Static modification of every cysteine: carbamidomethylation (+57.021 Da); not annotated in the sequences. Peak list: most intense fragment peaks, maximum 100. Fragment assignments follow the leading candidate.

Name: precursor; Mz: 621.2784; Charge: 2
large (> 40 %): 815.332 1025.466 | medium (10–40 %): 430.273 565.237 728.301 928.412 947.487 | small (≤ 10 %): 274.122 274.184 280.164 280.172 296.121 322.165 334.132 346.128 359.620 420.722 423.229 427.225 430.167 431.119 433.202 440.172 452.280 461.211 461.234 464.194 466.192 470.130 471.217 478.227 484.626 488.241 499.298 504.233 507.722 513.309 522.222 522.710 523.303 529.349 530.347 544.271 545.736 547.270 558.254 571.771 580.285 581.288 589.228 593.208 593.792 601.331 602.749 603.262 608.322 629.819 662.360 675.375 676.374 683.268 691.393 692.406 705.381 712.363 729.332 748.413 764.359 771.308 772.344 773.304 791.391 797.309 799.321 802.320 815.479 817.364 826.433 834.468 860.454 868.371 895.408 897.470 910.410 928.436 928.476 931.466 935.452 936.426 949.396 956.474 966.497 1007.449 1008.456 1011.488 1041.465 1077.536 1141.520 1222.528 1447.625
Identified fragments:
y3 464.194
y4 565.237
y5 728.301
y6 815.332
y7 928.412
y8 1025.466
y7-H2O 910.410
y8-H2O 1007.449
y8-H2O 2+ 504.233
b3-H2O 296.121
internal PLSY 461.234
y8-H2O 13C 1008.456
What it could be:
  DTPLSYTCER (0.99)
Molecular formula: C51H80N14O20S; Precursor mass error: +2.3 ppm; Backbone bonds with an ion: 6 of 9; Protein match: Complement C3-like (LOC116042833, A0A8C9X3F2); Precursor neutral mass: 1240.542 Da; Residues whose order the peaks leave open: D1-T2, C8-R10

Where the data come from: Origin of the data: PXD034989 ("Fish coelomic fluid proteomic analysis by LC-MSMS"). Proteins were digested with trypsin. Mass spectrometer used: timsTOF Pro.